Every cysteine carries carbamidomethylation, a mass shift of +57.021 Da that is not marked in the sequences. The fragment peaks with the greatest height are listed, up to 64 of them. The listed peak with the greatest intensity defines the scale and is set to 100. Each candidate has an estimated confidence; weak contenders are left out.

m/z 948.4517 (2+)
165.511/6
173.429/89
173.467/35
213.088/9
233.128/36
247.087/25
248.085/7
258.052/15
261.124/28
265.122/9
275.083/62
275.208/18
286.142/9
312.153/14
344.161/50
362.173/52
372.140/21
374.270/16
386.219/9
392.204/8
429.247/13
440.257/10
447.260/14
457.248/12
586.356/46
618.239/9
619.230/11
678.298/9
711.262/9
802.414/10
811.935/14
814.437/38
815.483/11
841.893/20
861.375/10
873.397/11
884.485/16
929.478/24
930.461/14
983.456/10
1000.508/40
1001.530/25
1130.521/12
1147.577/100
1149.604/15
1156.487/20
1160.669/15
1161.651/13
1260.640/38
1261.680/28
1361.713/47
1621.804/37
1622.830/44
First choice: NCPYTIFADNNPDVKK
Posterior probability: 0.99
Elemental formula: C83H126N22O27S; Calculated monoisotopic mass: 1894.8883 Da; Precursor mass error: +0.3 ppm; Bond coverage: 11 of 15; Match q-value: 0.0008; Protein: Dihydrofolate synthase/folylpolyglutamate synthase (folC, D5RA58); Location: 190-205; Neutral mass: 1894.889 Da
Fragment annotation: internal PD = 213.088; internal PY-28 = 233.128; a2 = 247.087; b2-17 = 258.052; internal PY = 261.124; b2 = 275.083; y2 = 275.208; internal PYT-18 = 344.161; internal PYT = 362.173; b3 = 372.140; y3 = 374.270; y5 = 586.356; b5-18 = 618.239; b5-17 = 619.230; y14-18^2 = 802.414; y7 = 814.437; y8 = 929.478; y9 = 1000.508; y10 = 1147.577; y11 = 1260.640; y12 = 1361.713; y14 = 1621.804

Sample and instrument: Organism: Fusobacterium nucleatum subsp. nucleatum ATCC 23726. The study maps the RNA landscape of Fusobacterium nucleatum and tests the regulatory sRNA FoxI by proteomics. Total protein or outer membrane fractions were analysed from bacteria carrying an empty vector, a FoxI overexpression plasmid, or a plasmid expressing the mutant FoxI-3C, with a gel region of interest analysed. Conditions of this sample: strain: ATCC 23726. Protease used: trypsin. MS/MS on Orbitrap Fusion, fragmentation by HCD.